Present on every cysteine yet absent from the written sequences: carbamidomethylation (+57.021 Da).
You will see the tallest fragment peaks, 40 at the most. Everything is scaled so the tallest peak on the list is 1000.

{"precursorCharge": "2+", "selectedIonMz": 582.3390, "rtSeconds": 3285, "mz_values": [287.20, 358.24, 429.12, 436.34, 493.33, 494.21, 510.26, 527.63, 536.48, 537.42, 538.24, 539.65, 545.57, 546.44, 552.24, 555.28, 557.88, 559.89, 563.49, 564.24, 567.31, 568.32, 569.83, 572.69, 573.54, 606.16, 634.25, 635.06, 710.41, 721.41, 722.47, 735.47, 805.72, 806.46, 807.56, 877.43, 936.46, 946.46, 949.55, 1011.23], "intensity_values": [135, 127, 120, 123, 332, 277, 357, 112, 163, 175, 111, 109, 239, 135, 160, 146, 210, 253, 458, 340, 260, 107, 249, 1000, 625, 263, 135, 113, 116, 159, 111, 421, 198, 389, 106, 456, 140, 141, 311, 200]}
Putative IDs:
1) TGQAAELGGLLK(+6.02) | 99%
Chemical formula: C44[13C]6H88N14O17 | Explained intensity: 26% | Bond coverage: 6 of 11 | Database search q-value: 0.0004 | Observed mass: 1162.663 Da
Peak annotations:
| m/z | ion |
|---|---|
| 287.20 | b3 |
| 358.24 | b4 |
| 429.12 | b5 |
| 436.34 | y4 |
| 493.33 | y5 |
| 606.16 | y6 |
| 735.47 | y7 |
| 806.46 | y8 |
| 807.56 | y8 M+1 |
| 877.43 | y9 |

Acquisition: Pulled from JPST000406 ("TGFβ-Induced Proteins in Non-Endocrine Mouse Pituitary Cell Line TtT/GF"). Taxon: Mus musculus. Experimental condition: strain: TtT/GF; material: cultured cells; silac mix: vehicle (light) and TGFβ (heavy); fraction: fraction 10. Digested with trypsin. For these measurements the instrument was LTQ Orbitrap. Expect fragment mass errors of up to 0.5 m/z.